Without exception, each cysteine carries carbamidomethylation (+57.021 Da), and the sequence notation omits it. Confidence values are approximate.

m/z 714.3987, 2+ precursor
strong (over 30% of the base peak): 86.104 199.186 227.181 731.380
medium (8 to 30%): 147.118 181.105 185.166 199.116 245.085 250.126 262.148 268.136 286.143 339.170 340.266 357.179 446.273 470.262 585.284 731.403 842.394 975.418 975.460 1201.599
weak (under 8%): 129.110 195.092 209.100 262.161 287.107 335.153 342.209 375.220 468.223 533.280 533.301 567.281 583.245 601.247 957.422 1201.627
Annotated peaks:
147.118 → y1
199.186 → a2
227.181 → b2
245.085 → int. DE
262.148 → y2
268.136 → int. PTS-H2O
286.143 → int. PTS
340.266 → b3
342.209 → int. LLD
357.179 → int. PTSA
375.220 → y3
446.273 → y4
470.262 → int. PTSAL
533.301 → y5
731.403 → y7
842.394 → y8-H2O
957.422 → y9-H2O
975.460 → y9
1201.627 → y11
Peptide candidates:
1) IILLDEPTSALDK: 99%
Monoisotopic mass: 1426.7919 Da | Mass error: -6.3 ppm | Bonds covered: 9 of 12 | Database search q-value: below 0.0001 | Measured neutral mass: 1426.783 Da

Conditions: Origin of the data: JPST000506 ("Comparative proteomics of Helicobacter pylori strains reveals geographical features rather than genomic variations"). Sample conditions: organism: Helicobacter pylori. Proteins were digested with trypsin.